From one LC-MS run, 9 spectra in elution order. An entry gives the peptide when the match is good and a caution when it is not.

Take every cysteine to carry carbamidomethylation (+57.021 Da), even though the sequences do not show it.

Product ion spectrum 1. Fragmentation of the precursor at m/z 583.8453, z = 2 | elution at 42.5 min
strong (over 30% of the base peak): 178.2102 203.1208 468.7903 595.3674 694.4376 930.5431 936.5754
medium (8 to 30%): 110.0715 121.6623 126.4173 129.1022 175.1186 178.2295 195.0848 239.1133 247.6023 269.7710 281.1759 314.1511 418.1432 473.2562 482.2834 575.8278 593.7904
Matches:
1) MVK[+114.0429]VLLGHR, 0.99
Annotation:
936.5754 y7
694.4376 y6
595.3674 y5
468.7903 y7 2+
203.1208 a2
473.2562 b3
482.2834 y4
175.1186 y1
110.0715 immonium H

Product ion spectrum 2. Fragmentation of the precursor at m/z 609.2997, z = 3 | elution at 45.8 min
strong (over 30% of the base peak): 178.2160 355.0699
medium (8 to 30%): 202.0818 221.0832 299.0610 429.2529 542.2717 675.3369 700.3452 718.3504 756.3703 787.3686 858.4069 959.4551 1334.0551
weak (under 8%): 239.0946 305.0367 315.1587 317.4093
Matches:
1) SNLYK[+114.0429]FTASASHTER, 0.99
Annotation:
202.0818 b2
959.4551 y9
756.3703 y12 2+
787.3686 y7
700.3452 y6
858.4069 y8
542.2717 y4
315.1587 y5 2+

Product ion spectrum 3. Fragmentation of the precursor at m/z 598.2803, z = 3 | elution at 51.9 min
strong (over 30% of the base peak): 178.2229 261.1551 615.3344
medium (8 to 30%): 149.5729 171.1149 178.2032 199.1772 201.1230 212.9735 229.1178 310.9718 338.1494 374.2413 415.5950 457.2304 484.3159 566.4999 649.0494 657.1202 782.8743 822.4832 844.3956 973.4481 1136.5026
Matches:
1) LDADK[+114.0429]YENDPELEK, 0.90
Annotation:
615.3344 y5
229.1178 b2
973.4481 y8
1136.5026 y9
201.1230 a2
844.3956 y7
782.8743 y12 2+

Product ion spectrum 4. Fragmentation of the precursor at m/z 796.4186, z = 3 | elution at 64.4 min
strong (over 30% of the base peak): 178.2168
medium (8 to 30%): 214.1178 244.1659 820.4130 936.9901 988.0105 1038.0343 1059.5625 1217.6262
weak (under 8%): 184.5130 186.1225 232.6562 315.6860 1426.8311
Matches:
1) VNVTTLQDGK[+114.0429]GTGSADSIATLPK, 0.90
Annotation:
214.1178 b2
244.1659 y2
1217.6262 y13
1059.5625 y11
1038.0343 y20 2+
936.9901 y18 2+
186.1225 a2

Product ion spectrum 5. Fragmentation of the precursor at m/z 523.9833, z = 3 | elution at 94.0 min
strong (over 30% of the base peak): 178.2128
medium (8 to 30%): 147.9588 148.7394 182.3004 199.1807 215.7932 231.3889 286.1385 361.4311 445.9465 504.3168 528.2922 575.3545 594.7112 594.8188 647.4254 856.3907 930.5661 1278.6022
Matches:
1) IGDILQK[+114.0429]LAPFLK, 0.85
2) LGDILQK[+114.0429]LAPFLK, 0.05
These differ only by I and L, which have the same mass.
Annotation (first sequence):
504.3168 y4
575.3545 y5
286.1385 b3
930.5661 y7

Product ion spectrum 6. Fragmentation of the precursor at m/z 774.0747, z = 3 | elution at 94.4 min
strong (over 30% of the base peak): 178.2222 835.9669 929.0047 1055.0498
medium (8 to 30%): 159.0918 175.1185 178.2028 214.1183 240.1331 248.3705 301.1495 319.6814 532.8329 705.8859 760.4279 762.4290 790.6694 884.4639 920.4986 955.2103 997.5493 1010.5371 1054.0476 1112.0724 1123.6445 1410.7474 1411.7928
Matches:
1) VNSYWFITADHLIEK[+114.0429]LRT, 0.90
Annotation:
835.9669 y13 2+
929.0047 y14 2+
762.4290 y12 2+
1054.0476 y16 2+
1010.5371 y15 2+
1123.6445 y8
159.0918 immonium W
1410.7474 y11
214.1183 b2
705.8859 y11 2+
301.1495 b3
920.4986 y14-NH3 2+
760.4279 y5

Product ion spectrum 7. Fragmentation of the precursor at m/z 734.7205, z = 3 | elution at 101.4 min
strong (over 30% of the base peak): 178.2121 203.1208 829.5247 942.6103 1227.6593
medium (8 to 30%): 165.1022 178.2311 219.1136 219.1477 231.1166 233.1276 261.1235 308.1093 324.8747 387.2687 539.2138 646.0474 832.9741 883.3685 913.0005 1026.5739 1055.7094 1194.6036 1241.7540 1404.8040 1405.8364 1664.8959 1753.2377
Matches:
1) MVFCPYYDAILSK[+114.0429]ILVR, 0.99
Annotation:
942.6103 y7
203.1208 a2
829.5247 y6
832.9741 y13 2+
231.1166 b2
1241.7540 y10
1055.7094 y8
539.2138 int PYYD
387.2687 y3
1404.8040 y11
913.0005 y14 2+
233.1276 int PY-CO
308.1093 int FC
261.1235 int PY

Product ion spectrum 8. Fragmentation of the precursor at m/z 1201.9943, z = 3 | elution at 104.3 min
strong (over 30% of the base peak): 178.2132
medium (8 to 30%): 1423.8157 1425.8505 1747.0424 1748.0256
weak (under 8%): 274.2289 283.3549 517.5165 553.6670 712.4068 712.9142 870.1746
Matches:
1) TM[+15.9949]VSQQEK[+114.0429]GIEGVQVIPLIPGAGEIIIADNIIK, 0.60
Annotation:
1423.8157 y14
1747.0424 y17
712.9142 y14 2+ isotope
712.4068 y14 2+

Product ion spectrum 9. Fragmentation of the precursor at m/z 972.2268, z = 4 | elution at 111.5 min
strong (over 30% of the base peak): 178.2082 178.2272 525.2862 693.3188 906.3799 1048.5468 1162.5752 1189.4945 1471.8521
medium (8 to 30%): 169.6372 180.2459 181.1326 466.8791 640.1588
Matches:
1) LPYNTSDDPWLTAYNFLQK[+114.0429]NDLNPMFLDQVAK, 0.60
Annotation:
1048.5468 y9
1189.4945 b10
1162.5752 y10
906.3799 b8

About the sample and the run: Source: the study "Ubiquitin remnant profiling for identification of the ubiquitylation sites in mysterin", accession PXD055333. Biological source: Homo sapiens. The sample: strain: HEK293T; material: cells; genotype: mysterin RING finger mutant (H4014N) overexpression; extract: K-ε-GG ubiquitin remnant peptide enrichment. Protease used: trypsin. The peptide ions were fragmented by HCD; the mass spectrometer was Orbitrap Fusion Lumos.